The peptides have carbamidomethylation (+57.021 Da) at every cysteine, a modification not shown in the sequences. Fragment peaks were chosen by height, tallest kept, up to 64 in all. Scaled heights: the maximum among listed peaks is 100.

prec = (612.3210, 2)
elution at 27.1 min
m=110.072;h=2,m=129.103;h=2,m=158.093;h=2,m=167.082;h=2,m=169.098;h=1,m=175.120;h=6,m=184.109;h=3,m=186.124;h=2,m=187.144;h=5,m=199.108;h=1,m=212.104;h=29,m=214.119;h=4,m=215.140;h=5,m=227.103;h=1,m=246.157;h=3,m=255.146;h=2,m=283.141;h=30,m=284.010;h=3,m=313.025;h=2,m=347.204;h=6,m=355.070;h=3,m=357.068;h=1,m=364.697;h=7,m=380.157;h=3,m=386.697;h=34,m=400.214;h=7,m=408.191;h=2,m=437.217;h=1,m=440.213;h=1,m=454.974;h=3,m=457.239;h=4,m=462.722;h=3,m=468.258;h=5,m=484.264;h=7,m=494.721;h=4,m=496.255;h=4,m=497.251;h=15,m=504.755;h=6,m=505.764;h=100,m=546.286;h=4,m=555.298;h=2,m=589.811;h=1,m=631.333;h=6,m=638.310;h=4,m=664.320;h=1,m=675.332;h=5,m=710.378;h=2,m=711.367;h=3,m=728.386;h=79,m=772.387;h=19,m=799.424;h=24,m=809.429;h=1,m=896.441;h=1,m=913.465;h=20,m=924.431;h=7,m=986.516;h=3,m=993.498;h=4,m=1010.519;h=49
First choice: GGVPNAPFHTAR
Conf.: almost certain
Modified residues: none | Chemical formula: C54H82N18O15 | Error: +5.5 ppm | Explained intensity: 77% | From protein: Tartrate-resistant acid phosphatase type 5 (ACP5, P13686) | Location: 35-46 | Organism: Homo sapiens | Precursor neutral mass: 1222.627 Da | Residues whose order the peaks leave open: none
Annotated peaks: y1 175.120; y2 246.157; y3 347.204; y4 484.264; y5 631.333; y6 728.386; y6^2 364.697; y7 799.424; y7^2 400.214; y8 913.465; y8^2 457.239; y9 1010.519; y9^2 505.764; y10^2 555.298; b3 214.119; b6 496.255; y1-17 158.093; y6-18 710.378; y6-17 711.367; y8-17 896.441; y9-17 993.498; y9-17^2 497.251; b5-17 408.191; a3 186.124; a6 468.258; internal-AP 169.098; internal-PN-28 184.109; internal-PN 212.104; internal-PNA 283.141; internal-PNAPFH 664.320; immonium H 110.072

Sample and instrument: Sampled organism(s): Homo sapiens. Fragmentation was carried out by HCD.